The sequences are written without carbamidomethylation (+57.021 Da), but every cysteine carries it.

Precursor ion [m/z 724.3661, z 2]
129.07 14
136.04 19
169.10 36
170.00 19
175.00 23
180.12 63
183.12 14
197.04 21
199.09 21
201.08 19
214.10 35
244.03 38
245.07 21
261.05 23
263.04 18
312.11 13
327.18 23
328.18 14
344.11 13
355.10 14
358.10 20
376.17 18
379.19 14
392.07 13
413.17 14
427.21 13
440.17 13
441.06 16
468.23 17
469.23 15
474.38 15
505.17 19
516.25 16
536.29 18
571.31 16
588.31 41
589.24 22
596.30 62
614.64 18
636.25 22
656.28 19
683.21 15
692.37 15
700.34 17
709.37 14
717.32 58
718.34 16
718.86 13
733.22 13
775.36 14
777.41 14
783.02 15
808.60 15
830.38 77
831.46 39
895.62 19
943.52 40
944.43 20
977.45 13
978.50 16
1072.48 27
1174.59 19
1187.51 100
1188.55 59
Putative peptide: LM(ox)DELLENWIR (confident, 99%)
Mods: oxidation on M2; Formula: C64H102N16O20S; Monoisotopic mass: 1446.7177 Da; Matched intensity: 38%; Bonds covered: 7 of 10; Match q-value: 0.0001; From protein: peptidylprolyl isomerase (Tery_1353, Q116A8); Protein positions: 220-230; Species: Trichodesmium erythraeum; Observed mass: 1446.718 Da
Annotated peaks: y1 = 175.00; b2 = 261.05; b3-18 = 358.10; b3 = 376.17; b4 = 505.17; y4 = 588.31; y5 = 717.32; y5 M+1 = 718.34; y6 = 830.38; y6 M+1 = 831.46; y7 = 943.52; y7 M+1 = 944.43; y8 = 1072.48; y9 = 1187.51; y9 M+1 = 1188.55

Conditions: The sample derives from Trichodesmium erythraeum IMS101. Recorded for this sample: strain: IMS101. The digesting enzyme was trypsin. Mass spectrometer: Orbitrap Fusion. Fragments were measured at unit resolution, so match them within 0.5 m/z.